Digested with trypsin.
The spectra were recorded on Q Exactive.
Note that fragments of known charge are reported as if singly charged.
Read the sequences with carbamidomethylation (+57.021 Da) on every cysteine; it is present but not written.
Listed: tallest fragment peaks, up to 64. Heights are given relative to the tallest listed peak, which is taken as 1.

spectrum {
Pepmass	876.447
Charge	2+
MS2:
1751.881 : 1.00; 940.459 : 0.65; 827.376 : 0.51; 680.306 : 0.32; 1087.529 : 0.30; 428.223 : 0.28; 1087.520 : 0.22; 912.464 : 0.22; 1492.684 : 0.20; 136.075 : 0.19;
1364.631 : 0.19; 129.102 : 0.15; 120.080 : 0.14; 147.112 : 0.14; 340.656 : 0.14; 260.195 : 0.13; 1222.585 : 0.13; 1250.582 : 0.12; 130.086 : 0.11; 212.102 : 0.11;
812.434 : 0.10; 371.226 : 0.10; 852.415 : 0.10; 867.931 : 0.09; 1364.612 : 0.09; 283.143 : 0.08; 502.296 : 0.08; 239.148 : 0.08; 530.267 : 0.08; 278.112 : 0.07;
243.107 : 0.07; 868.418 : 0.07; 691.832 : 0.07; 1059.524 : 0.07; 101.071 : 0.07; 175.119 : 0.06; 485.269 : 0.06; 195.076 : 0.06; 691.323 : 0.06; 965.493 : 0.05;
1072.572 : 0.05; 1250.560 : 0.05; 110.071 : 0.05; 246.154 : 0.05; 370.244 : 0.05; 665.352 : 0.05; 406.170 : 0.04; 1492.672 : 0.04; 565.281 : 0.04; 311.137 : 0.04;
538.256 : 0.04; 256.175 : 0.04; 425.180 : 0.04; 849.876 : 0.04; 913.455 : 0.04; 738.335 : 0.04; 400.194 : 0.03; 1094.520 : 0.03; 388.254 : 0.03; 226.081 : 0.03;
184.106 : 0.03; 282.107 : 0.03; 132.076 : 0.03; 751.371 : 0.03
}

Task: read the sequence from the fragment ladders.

Taking the precursor at m/z 876.447 with its charge of 2+, we get a neutral mass of 1750.879 Da.

Take water plus a proton (19.018) as the start and read the y series from the C-terminus:
y1 147.112: +128.094 = K
y2 260.195: +113.083 = L/I
y3 388.254: +128.059 = Q
y4 502.296: +114.042 = N
y5 665.352: +163.056 = Y
y 1072.572: +407.220 = an open gap
The whole peptide (MH+) lies 679.31 above the last y ion, matching an open gap

b series, read from the N-terminus, beginning at a proton (1.007):
b2 256.175: +255.168 = a gap that may be R + V (this step gives no order)
b4 428.223: +172.048 = a gap that may be D + G (this step gives no order)
b5 565.281: +137.058 = H
b6 680.306: +115.025 = D
b7 827.376: +147.070 = F
b8 940.459: +113.083 = L/I
b9 1087.529: +147.070 = F
b10 1250.582: +163.053 = Y
b11 1364.631: +114.049 = N
b12 1492.684: +128.053 = Q
Spacing between the final b ion and MH+ minus water: 241.19 = a gap that may be K + L/I (this step gives no order)

These steps get as far as {255.168}{172.048}HDFLFYNQLK, leaving the gaps open. Mass does not tell L from I, so L stands for either.

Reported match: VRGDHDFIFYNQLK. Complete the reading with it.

Gap 255.168 -> VR (255.170)
Gap 172.048 -> GD (172.048)
Its calculated mass is 1750.879 Da, and the precursor gives 1750.879.

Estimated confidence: 99%
Marked peaks:
* 147.11 = y1
* 260.20 = y2
* 388.25 = y3
* 502.30 = y4
* 665.35 = y5
* 1072.57 = y8
* 256.18 = b2
* 428.22 = b4
* 565.28 = b5
* 680.31 = b6
* 827.38 = b7
* 940.46 = b8
* 1087.53 = b9
* 1250.58 = b10
* 1364.63 = b11
* 1492.68 = b12
* 129.10 = y1-H2O
* 130.09 = y1-NH3
* 370.24 = y3-H2O
* 371.23 = y3-NH3
* 485.27 = y4-NH3
* 239.15 = b2-NH3
* 738.34 = b12-NH3(2+)
* 912.46 = a8
* 867.93 = precursor-NH3(2+)
* 1751.88 = precursor
* 243.11 = internal-NQ
* 278.11 = internal-YN
* 283.14 = internal-FY-CO
* 311.14 = internal-FY
* 406.17 = internal-YNQ
* 425.18 = internal-FYN
* 101.07 = Q immonium
* 110.07 = H immonium
* 120.08 = F immonium
* 136.08 = Y immonium